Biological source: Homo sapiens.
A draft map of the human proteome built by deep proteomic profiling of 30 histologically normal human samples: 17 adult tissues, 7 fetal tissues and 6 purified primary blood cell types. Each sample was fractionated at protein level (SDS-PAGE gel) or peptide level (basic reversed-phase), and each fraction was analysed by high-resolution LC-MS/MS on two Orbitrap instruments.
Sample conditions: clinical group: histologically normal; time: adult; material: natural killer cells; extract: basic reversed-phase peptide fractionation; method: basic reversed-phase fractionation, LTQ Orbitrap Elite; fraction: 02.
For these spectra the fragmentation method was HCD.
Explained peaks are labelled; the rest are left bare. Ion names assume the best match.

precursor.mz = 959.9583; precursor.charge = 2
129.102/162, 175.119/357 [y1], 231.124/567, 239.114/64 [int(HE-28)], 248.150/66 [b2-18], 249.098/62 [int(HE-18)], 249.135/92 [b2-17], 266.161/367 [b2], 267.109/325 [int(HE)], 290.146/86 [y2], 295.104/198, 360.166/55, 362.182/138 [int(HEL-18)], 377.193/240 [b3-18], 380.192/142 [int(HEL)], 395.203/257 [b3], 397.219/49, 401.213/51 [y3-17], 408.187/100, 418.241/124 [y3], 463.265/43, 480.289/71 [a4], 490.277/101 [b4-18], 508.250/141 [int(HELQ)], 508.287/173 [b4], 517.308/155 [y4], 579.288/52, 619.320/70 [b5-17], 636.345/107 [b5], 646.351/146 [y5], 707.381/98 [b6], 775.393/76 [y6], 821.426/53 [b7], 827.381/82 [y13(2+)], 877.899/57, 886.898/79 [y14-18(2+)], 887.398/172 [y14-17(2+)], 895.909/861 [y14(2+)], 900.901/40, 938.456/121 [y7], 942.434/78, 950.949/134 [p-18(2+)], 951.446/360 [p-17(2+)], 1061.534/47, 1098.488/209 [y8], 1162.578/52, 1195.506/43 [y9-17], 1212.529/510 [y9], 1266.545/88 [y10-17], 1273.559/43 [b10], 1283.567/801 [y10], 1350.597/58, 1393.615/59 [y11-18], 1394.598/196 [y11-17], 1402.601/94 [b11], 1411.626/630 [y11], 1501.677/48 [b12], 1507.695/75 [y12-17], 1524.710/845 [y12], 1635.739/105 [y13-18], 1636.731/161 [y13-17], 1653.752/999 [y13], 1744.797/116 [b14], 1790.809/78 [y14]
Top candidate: KHELQANC(cam)YEEVKDR
Chance of being right: 99%
PTMs: carbamidomethylation on C8; Molecular formula: C80H127N25O28S; Calculated mass: 1917.9003 Da; Error: +0.9 ppm; Protein: Cofilin-1 (CFL1, P23528); Organism: Homo sapiens